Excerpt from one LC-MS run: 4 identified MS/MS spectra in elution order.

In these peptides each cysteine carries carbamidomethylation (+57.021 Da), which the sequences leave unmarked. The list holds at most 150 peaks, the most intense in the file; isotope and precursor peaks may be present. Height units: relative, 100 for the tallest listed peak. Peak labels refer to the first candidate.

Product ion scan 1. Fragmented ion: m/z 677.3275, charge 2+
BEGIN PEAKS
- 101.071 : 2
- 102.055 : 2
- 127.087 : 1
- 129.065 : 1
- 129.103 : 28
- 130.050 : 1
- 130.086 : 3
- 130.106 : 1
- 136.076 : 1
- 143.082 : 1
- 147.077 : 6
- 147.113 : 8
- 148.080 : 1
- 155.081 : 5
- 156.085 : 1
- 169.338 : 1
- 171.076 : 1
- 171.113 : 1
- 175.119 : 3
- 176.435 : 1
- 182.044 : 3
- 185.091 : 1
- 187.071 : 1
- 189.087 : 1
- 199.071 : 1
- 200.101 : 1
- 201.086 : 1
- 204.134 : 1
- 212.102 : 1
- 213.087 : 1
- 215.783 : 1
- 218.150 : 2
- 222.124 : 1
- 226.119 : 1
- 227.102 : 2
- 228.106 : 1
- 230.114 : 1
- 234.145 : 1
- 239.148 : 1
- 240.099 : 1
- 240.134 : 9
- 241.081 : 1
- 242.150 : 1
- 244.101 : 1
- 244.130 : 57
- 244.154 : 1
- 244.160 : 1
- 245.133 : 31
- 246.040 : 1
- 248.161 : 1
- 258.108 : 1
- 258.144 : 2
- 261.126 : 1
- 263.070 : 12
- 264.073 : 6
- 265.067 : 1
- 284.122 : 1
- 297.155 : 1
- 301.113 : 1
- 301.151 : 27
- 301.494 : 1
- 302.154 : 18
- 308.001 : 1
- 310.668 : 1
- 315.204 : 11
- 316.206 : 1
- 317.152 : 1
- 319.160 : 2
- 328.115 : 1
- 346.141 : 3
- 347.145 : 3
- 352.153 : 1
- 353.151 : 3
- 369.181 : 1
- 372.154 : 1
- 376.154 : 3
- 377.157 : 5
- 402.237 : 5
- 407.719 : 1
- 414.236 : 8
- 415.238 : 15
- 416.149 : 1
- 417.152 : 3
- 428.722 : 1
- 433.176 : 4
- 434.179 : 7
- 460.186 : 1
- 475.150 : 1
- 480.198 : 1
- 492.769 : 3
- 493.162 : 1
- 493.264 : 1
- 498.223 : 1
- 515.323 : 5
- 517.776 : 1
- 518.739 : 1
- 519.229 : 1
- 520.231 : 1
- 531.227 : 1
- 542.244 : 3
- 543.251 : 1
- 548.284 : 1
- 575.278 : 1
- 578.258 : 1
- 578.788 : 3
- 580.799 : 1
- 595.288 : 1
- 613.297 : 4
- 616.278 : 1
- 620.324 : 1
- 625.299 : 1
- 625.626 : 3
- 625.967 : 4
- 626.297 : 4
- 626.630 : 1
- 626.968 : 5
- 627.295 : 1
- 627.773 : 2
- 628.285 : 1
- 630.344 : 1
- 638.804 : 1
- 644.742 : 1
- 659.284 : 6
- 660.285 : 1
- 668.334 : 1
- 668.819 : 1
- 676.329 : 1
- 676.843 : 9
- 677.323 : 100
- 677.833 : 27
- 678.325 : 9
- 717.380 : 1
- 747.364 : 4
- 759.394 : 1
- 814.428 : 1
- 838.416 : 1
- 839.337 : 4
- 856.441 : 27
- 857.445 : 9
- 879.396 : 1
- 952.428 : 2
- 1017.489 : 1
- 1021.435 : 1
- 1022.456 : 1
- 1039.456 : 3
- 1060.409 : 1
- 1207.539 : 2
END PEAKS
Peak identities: 101.071 imm Q, 102.055 imm E, 129.103 y1-H2O, 130.086 y1-NH3, 130.106 y1-H2O M+1, 147.113 y1, 213.087 a2, 218.150 y2, 241.081 b2, 315.204 y3, 316.206 y3 M+1, 402.237 y4, 428.722 y8^2, 492.769 y9^2, 498.223 b4, 515.323 y5, 520.231 b9^2, 542.244 internal-PEDIS, 543.251 internal-PEDIS M+1, 548.284 y10-H2O^2, 613.297 y11-NH3^2, 630.344 y6, 668.334 precursor-H2O^2, 668.819 precursor-NH3^2, 759.394 y7, 838.416 y8-H2O, 839.337 b7, 856.441 y8, 857.445 y8 M+1, 952.428 b8, 1021.435 b9-H2O, 1039.456 b9, 1207.539 b11
ID: (pyro)-QEEKPEDISPAK - 0.99

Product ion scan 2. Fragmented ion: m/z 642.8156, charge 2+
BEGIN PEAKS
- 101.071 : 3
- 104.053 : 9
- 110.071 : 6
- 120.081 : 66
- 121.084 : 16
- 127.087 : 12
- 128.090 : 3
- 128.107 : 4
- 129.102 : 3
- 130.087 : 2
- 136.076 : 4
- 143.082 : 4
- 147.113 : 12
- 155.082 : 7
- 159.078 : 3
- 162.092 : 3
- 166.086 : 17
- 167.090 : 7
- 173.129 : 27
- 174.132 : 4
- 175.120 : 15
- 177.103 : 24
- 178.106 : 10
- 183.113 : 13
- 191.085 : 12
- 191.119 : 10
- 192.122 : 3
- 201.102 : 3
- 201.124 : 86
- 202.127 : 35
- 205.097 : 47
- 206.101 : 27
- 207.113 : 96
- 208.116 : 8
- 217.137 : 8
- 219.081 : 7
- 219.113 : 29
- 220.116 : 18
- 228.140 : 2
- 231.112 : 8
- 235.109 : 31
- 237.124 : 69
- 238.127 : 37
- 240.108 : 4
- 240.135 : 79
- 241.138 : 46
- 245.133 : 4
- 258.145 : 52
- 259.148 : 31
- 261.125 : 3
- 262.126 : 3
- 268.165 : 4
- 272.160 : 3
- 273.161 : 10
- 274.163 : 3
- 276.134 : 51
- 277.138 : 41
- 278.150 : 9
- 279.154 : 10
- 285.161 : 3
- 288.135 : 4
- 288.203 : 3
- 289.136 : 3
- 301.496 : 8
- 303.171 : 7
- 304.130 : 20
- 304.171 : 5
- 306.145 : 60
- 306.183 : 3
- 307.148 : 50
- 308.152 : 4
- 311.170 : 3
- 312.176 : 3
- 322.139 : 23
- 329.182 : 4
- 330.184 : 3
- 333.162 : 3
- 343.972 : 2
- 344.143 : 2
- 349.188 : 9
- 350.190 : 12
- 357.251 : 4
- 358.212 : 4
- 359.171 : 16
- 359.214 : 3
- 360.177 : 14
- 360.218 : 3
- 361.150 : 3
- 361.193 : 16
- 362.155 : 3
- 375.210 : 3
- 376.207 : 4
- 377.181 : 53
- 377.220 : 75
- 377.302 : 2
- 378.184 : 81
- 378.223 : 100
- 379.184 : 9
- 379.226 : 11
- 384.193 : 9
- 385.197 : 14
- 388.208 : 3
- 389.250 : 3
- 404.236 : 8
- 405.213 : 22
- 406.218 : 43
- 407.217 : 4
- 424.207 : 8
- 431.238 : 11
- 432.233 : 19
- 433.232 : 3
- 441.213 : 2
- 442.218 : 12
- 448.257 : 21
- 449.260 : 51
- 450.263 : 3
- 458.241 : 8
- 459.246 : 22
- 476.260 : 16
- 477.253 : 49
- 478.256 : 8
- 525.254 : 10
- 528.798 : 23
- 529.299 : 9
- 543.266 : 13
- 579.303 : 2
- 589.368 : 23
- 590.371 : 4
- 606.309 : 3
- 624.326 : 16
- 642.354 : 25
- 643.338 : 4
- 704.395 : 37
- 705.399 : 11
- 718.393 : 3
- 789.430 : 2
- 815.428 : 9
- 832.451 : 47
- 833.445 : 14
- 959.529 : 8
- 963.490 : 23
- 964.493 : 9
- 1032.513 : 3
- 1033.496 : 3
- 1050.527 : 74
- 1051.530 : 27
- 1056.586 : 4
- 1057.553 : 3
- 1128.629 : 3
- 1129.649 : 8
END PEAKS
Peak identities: 101.071 imm Q, 104.053 imm M, 120.081 imm F, 121.084 imm F M+1, 175.120 y1, 207.113 a2, 208.116 a2 M+1, 235.109 b2, 288.203 y2, 304.130 b3-H2O, 322.139 b3, 389.250 y3, 589.368 y5, 590.371 y5 M+1, 704.395 y6, 705.399 y6 M+1, 815.428 y7-NH3, 832.451 y7, 963.490 y8, 964.493 y8 M+1, 1032.513 y9-H2O, 1033.496 y9-NH3, 1050.527 y9, 1051.530 y9 M+1
ID: SFSMQDLSTIR - 0.99

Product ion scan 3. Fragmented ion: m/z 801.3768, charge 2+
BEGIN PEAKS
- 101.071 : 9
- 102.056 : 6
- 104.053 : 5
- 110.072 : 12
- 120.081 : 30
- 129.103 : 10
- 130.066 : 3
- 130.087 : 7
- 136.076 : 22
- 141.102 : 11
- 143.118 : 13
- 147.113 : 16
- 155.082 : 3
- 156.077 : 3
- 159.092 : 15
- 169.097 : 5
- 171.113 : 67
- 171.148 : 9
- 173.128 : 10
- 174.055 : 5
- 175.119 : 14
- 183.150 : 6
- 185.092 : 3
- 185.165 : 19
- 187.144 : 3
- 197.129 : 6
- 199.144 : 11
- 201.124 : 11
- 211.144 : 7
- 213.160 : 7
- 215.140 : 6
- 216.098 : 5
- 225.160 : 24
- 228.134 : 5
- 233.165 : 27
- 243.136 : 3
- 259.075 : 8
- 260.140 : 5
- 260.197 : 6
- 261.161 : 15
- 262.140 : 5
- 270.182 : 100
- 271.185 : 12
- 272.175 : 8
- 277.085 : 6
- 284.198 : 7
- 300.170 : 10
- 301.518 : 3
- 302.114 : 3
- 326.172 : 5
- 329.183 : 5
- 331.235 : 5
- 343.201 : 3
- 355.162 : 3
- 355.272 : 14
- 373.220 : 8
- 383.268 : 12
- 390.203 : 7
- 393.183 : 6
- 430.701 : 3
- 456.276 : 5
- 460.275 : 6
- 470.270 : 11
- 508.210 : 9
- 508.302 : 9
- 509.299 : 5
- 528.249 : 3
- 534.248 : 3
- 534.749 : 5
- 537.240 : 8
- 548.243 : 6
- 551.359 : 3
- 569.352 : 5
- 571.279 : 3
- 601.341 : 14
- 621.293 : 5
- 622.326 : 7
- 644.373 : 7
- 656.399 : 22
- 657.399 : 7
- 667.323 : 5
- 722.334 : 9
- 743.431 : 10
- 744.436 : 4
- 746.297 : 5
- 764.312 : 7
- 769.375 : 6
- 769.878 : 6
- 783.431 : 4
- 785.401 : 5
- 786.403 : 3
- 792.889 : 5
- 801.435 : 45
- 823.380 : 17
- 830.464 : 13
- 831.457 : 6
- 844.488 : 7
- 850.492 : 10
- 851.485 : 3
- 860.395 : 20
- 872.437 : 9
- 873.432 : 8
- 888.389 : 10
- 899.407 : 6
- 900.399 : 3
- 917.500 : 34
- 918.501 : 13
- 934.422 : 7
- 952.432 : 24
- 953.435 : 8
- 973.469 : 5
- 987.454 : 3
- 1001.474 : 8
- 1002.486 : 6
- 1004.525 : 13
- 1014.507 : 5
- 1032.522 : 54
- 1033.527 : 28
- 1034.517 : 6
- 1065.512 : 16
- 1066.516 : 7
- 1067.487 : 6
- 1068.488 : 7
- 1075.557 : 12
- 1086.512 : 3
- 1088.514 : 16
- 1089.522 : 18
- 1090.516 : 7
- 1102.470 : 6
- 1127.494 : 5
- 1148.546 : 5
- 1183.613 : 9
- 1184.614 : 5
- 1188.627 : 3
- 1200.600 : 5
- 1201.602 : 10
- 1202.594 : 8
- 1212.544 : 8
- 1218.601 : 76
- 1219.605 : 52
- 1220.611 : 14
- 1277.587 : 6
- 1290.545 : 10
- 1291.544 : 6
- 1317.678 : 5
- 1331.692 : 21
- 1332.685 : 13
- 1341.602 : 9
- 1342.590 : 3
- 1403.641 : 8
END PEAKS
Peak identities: 102.056 imm E, 104.053 imm M, 120.081 imm F, 129.103 y1-H2O, 130.087 y1-NH3, 147.113 y1, 233.165 a2, 261.161 b2, 262.140 y2, 390.203 b3, 393.183 y3, 508.210 y4, 537.240 b4, 621.293 y5, 722.334 y6, 769.375 precursor-CH4SO^2, 769.878 precursor-CH4SO^2 M+1, 823.380 y7, 934.422 y8-H2O, 952.432 y8, 953.435 y8 M+1, 1065.512 y9, 1066.516 y9 M+1, 1148.546 y10-CH4SO, 1212.544 y10, 1341.602 y11
ID: FLEM(ox)IETTLDMDK - 0.99
Looks chimeric with: VAVIWDSSSPVEALK/2 at m/z 800.93, with 171.113 b2, 260.197 y2, 270.182 b3, 331.235 y3, 383.268 b4, 460.275 y4, 656.399 y6, 743.431 y7, 830.464 y8, 917.500 y9, 1032.522 y10, 1218.601 y11, 1331.692 y12

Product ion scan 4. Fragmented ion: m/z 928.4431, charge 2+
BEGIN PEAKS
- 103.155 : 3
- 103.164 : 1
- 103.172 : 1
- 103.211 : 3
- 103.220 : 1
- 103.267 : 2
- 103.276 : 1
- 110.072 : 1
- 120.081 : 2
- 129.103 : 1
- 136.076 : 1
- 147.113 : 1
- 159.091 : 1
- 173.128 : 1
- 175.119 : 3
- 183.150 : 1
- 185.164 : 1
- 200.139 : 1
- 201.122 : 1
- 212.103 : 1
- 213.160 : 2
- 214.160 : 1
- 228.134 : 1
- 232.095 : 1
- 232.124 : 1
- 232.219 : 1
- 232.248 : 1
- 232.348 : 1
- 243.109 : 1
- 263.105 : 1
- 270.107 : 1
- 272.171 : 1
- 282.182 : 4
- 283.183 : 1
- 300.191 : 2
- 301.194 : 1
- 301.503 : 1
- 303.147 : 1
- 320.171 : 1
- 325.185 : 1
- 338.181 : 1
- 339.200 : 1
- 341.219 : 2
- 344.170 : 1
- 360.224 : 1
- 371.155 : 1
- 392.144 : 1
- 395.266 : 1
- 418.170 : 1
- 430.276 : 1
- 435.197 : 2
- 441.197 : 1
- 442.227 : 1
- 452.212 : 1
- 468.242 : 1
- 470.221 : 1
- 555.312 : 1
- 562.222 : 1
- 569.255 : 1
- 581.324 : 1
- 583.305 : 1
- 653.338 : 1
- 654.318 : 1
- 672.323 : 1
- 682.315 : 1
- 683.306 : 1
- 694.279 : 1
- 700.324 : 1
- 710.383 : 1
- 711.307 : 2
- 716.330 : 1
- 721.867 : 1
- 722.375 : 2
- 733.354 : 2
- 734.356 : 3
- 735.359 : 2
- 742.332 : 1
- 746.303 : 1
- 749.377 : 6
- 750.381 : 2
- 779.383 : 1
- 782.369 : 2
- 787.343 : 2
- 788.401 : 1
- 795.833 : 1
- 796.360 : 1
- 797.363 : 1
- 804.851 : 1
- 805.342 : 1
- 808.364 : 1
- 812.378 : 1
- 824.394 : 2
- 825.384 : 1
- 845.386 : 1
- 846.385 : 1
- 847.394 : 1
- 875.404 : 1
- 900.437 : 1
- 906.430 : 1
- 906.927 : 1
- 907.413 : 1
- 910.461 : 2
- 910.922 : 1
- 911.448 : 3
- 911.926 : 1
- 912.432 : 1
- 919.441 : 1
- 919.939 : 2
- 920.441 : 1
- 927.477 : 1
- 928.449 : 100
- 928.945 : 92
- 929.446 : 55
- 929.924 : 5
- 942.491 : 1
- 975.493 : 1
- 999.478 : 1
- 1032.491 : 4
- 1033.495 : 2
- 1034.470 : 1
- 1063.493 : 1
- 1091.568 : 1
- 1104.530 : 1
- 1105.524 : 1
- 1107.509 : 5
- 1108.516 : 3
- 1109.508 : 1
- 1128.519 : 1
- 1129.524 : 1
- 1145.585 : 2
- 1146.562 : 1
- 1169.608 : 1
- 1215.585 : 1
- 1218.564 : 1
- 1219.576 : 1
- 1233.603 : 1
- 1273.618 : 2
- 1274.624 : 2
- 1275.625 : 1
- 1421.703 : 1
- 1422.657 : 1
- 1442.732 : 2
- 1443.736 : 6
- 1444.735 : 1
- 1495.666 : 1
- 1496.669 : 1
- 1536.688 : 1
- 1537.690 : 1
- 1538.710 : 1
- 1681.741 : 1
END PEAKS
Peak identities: 120.081 imm F, 136.076 imm Y, 159.091 imm W, 175.119 y1, 282.182 internal-IPA, 283.183 internal-IPA M+1, 303.147 b2-NH3, 320.171 b2, 344.170 y2-NH3, 392.144 internal-DFE, 418.170 b3-NH3, 435.197 b3, 694.279 b5-NH3, 711.307 b5, 749.377 y6, 750.381 y6 M+1, 824.394 b6, 919.441 precursor-H2O^2, 919.939 precursor-H2O^2 M+1, 920.441 precursor-H2O^2 M+2, 1032.491 y9, 1033.495 y9 M+1, 1107.509 b9, 1108.516 b9 M+1, 1145.585 y10, 1274.624 y11, 1275.625 y11 M+1, 1421.703 y12, 1495.666 b13, 1496.669 b13 M+1, 1536.688 y13, 1537.690 y13 M+1, 1681.741 b14
ID: YRDFEIPADMTGVWR - 0.99

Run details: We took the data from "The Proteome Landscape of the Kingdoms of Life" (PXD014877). The protease used was trypsin. Spectra from Q Exactive, fragmentation method HCD.